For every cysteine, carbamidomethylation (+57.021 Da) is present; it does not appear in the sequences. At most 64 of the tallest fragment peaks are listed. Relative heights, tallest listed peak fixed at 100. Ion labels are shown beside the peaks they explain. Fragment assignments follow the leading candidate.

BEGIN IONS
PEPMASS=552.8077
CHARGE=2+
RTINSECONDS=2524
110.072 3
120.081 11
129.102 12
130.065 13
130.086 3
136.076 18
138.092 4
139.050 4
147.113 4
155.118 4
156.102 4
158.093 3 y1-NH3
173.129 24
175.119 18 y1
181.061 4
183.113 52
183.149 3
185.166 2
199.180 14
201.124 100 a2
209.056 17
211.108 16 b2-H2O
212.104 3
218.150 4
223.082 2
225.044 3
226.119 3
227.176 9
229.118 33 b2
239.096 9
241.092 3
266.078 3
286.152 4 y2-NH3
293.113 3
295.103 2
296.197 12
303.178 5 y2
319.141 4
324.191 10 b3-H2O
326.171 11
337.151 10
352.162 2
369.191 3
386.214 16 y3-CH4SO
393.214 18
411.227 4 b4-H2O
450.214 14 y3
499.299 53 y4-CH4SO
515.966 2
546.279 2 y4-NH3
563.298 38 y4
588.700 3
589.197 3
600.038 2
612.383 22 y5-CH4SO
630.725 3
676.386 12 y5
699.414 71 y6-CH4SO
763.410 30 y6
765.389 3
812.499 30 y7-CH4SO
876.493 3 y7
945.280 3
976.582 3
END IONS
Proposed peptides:
1. EVISILM(ox)QR 0.99
Modifications: oxidation on M7; Formula: C47H85N13O15S; Theoretical neutral mass: 1103.6009 Da; Bond coverage: 7 of 8; Observed mass: 1103.601 Da

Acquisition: Species of origin: Arabidopsis thaliana. Conditions of this sample: material: seedlings, 3 days old; strain: Col-0; genotype: pACTIN2::FLAG-eL18y transgenic; extract: anti-FLAG immunoprecipitate; method: in-gel digest, nanoLC-MS/MS Q Exactive. Digestion was done with trypsin. MS/MS fragmentation: HCD.